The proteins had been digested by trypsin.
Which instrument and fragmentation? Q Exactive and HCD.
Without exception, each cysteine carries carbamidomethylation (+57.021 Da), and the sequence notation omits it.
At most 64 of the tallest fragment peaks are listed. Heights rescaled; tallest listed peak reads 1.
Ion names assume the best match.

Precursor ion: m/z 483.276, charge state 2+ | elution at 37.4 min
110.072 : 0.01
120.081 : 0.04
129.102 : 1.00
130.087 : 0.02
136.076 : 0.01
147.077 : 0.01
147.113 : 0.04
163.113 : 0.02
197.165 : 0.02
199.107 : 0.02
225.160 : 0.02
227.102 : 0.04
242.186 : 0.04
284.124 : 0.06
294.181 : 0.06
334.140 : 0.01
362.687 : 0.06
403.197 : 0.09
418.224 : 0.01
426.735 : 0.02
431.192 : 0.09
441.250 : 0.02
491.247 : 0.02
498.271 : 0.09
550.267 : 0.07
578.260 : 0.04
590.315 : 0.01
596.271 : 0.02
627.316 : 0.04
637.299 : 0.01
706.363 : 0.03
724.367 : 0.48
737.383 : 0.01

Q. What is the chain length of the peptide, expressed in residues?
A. A total of 8 residues.

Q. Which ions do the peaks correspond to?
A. 120.081 [immonium F], 129.102 [y1-H2O], 130.087 [y1-NH3], 147.113 [y1], 225.160 [b2-NH3], 242.186 [b2], 284.124 [internal-PEG], 294.181 [y2], 334.140 [internal-EGF], 362.687 [y6++], 418.224 [y7-NH3++], 426.735 [y7++], 431.192 [internal-PEGF], 441.250 [y3], 498.271 [y4], 578.260 [internal-PEGFF], 627.316 [y5], 706.363 [y6-H2O], 724.367 [y6]

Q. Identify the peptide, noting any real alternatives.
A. LKPEGFFK
Estimated probability: 0.99

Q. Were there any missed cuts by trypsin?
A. None.

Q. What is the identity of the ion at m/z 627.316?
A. m/z 627.316 represents y5, namely the last 5 residues (EGFFK), charge 1+.